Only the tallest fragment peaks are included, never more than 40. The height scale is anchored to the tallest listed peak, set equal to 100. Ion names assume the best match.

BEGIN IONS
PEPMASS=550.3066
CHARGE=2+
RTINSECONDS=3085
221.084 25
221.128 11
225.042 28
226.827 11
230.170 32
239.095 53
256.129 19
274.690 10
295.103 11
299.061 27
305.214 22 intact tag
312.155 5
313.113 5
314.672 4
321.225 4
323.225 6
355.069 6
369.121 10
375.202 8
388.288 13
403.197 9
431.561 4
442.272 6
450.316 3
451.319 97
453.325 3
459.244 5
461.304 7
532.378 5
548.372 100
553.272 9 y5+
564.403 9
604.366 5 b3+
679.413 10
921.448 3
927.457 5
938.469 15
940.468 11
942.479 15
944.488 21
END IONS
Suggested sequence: [TMTpro]-IEGFSSR
How sure: 0.90
Mods: a TMTpro tag on the N-terminus | Molecular formula: C42[13C]7H79N11[15N]2O15 | Theoretical neutral mass: 1098.5994 Da | Precursor neutral mass: 1098.599 Da | Order not fixed by the main ion series: I1-E2, F4-R7

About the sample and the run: Cleavage enzyme: trypsin. The mass spectrometer was Orbitrap Fusion Lumos.